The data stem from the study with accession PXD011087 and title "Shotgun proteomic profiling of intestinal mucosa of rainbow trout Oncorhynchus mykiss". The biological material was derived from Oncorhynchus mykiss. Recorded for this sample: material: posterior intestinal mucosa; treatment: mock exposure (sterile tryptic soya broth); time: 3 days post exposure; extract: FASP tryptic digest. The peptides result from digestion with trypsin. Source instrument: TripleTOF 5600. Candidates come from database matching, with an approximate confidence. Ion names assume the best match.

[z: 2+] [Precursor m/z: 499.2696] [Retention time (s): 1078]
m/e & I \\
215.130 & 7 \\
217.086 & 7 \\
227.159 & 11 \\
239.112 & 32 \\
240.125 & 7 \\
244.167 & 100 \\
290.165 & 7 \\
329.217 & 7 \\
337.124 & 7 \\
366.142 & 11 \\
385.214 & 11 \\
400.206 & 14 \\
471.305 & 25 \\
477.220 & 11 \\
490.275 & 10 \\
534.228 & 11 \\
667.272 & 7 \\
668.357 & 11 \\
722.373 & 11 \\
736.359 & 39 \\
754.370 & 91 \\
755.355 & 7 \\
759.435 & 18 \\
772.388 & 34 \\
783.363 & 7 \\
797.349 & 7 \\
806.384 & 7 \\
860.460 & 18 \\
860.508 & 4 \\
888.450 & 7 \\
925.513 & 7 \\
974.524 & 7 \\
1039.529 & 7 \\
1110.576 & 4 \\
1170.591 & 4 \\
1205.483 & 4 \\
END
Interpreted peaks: 244.167 y2 +PK, 759.435 y7, 860.460 y8 +T, 239.112 b2 +HT, 754.370 b7, 736.359 b7-H2O
Top candidate: HTLSTVDPK
Assignment confidence: 0.90
Calculated monoisotopic mass: 996.5240 Da | Bonds covered: 3 of 8 | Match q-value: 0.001